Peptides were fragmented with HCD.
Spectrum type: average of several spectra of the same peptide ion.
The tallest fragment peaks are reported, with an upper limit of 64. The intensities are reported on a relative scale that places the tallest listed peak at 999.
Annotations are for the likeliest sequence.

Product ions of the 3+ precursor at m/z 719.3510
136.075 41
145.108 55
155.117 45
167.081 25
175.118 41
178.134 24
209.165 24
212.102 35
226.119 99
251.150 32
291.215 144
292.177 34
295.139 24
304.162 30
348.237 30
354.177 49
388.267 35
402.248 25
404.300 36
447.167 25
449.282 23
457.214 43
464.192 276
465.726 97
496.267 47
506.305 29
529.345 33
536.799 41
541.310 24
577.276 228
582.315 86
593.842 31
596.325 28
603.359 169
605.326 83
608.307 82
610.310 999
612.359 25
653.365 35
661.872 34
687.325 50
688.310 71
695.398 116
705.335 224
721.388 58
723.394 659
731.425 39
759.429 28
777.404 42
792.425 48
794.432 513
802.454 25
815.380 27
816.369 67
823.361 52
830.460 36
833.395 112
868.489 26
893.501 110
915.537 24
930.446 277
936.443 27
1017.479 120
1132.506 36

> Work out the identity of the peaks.
- 175.12: y1 +R
- 304.16: y2 +E
- 464.19: y3 +C[Carbamidomethyl]
- 577.28: y4 +I
- 705.34: y5 +Q
- 833.40: y6 +Q
- 930.45: y7 +P
- 465.73: y7++
- 1017.48: y8 +S
- 1132.51: y9 +D
- 292.18: b1 +[iTRAQ4plex]-F
- 496.27: b3 +FG
- 610.31: b4 +N
- 723.39: b5 +L
- 794.43: b6 +A
- 893.50: b7 +V
- 447.17: y3-NH3
- 687.33: y5-H2O
- 688.31: y5-NH3
- 815.38: y6-H2O
- 816.37: y6-NH3
- 457.21: y7-NH3++
- 777.40: b6-NH3
- 582.32: a4
- 695.40: a5
- 226.12: int. PQ
- 354.18: int. PQQ
- 145.11: whole tag

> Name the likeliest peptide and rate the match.
1. [iTRAQ4plex]-FFGNLAVMDSPQQIC[Carbamidomethyl]ER [0.99]

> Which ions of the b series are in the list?
b1, b3, b4, b5, b6 and b7.

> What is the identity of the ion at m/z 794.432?
For m/z 794.432, the assignment is b6: the first 6 residues (FFGNLA), charge 1+.